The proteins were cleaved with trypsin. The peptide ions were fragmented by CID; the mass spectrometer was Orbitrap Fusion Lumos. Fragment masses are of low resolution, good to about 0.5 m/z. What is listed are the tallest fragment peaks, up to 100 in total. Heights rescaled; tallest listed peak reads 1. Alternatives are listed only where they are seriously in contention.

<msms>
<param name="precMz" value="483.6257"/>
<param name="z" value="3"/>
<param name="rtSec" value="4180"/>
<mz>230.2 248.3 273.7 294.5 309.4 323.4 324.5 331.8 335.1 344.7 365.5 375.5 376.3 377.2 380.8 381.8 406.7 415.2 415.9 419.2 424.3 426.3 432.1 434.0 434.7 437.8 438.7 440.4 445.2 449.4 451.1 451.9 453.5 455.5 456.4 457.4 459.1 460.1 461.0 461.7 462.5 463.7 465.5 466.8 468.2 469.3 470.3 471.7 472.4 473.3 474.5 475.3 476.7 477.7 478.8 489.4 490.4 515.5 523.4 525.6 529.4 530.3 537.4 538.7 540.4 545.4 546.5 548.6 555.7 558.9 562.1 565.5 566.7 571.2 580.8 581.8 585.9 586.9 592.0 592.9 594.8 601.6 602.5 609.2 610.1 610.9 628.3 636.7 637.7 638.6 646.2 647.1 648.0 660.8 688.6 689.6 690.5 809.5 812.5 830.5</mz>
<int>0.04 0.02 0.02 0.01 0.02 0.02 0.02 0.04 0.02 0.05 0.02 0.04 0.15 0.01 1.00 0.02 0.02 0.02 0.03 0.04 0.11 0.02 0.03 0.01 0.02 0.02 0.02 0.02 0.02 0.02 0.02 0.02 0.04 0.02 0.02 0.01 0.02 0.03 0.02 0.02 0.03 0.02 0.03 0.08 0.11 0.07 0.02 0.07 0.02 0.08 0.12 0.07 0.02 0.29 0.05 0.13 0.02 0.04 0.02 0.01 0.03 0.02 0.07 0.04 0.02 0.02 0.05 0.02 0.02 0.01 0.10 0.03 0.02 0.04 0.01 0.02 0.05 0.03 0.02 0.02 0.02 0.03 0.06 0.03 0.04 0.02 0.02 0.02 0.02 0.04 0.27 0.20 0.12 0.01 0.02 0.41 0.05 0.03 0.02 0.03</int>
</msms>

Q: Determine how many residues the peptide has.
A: Peptide length = 8 residues.

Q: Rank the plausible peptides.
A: (tmt)-RC(cam)VDSLLK(tmt)
Certainty: strong, 95%

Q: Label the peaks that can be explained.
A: y1 at 376.3 | y2 at 489.4 | y3 at 602.5 | y4 at 689.6 | b4++ at 380.8 | b5++ at 424.3 | b7++ at 537.4 | p-H2O+++ at 477.7 | y1 isotope at 377.2 | y2 isotope at 490.4 | y4 isotope at 690.5

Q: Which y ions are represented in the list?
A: y1, y2, y3 and y4.

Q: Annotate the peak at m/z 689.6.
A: Peak m/z 689.6 -> y4: the last 4 residues (SLLK), charge 1+.